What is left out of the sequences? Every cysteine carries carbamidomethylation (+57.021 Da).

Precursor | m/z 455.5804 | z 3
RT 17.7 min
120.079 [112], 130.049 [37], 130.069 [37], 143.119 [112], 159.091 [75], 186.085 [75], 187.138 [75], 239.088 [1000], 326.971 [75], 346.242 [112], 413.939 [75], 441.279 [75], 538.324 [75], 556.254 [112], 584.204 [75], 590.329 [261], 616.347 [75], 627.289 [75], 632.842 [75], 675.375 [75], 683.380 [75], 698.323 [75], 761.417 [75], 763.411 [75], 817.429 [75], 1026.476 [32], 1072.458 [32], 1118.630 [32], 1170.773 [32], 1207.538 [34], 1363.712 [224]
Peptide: NAAALLIAAHDER
Posterior probability: 90%
PTMs: none | Chemical formula: C58H97N19O19 | Calculated mass: 1363.7208 Da | Error: -1.1 ppm | Share of listed intensity explained: 17% | Bonds covered: 4 of 12 | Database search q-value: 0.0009 | Order not fixed by the main ion series: N1-A2, A3-I7, H10-R13
Fragment ions: 556.254: y4, 627.289: y5, 698.323: y6, 590.329: y11(2+), 186.085: b2

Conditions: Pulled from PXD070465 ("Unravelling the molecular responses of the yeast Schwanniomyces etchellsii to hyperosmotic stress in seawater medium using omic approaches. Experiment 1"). Conditions of this sample: organism: Schwanniomyces etchellsii; strain: CECT 11406; material: yeast cells. The proteins had been digested by trypsin. Instrument of acquisition: TripleTOF 6600+.